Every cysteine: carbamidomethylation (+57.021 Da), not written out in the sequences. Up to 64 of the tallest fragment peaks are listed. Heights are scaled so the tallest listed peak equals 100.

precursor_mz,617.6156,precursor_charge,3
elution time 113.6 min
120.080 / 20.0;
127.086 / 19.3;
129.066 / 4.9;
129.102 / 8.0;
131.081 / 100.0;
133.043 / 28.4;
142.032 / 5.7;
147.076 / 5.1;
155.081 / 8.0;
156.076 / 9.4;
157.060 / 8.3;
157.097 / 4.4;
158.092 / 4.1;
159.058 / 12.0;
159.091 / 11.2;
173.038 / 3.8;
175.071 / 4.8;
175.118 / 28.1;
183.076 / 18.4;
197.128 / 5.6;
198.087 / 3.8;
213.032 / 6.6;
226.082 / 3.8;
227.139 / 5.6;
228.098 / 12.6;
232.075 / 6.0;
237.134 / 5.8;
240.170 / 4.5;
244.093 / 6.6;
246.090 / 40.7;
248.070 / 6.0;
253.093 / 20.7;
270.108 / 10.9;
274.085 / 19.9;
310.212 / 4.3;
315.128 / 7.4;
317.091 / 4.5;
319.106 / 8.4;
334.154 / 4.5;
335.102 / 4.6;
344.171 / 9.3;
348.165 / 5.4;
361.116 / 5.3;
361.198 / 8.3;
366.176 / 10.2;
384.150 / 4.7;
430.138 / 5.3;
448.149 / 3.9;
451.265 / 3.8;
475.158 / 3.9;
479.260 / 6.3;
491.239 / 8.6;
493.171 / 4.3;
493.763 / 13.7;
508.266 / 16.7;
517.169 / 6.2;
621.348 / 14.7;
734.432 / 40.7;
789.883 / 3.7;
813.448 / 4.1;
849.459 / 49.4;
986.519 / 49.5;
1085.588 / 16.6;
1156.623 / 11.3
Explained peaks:
* 175.118 = y(1)+ +R
* 361.198 = y(2)+ +W
* 508.266 = y(3)+ +F
* 621.348 = y(4)+ +I
* 734.432 = y(5)+ +L
* 849.459 = y(6)+ +D
* 986.519 = y(7)+ +H
* 493.763 = y(7)++
* 1085.588 = y(8)+ +V
* 1156.623 = y(9)+ +A
* 274.085 = b(2)+ +[Delta:H(2)C(2)]-SC
* 361.116 = b(3)+ +S
* 448.149 = b(4)+ +S
* 158.092 = y(1)-NH3+
* 344.171 = y(2)-NH3+
* 491.239 = y(3)-NH3+
* 430.138 = b(4)-H2O+
* 517.169 = b(5)-H2O+
* 246.090 = a(2)+
* 147.076 = internal SS-CO
* 157.060 = internal SS-H2O
* 175.071 = internal SS
* 232.075 = internal CA
* 237.134 = internal VH
* 248.070 = internal CS
* 253.093 = internal HD
* 317.091 = internal CSS-H2O
* 319.106 = internal SCA
* 334.154 = internal FW
* 335.102 = internal CSS
* 366.176 = internal HDL
* 479.260 = internal HDLI
* 120.080 = immonium F
* 133.043 = immonium C(cam)
* 159.091 = immonium W
First choice: [Delta:H(2)C(2)]-SCSSSCAVHDLIFWR - 85%; else another sequence or form - 15%
Modifications: an acetaldehyde adduct on the N-terminus; Theoretical neutral mass: 1849.8240 Da; Precursor error: +0.5 ppm; Share of listed intensity explained: 63%; Cleavages seen: 12 of 14; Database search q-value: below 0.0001; Measured neutral mass: 1849.825 Da

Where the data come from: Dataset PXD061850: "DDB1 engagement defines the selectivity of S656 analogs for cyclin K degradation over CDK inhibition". In terms of species, the sample is from Homo sapiens. Experimental condition: strain: OCI-AML5; material: cells. The proteins were cleaved with trypsin. Spectra were recorded on Q Exactive HF using HCD fragmentation.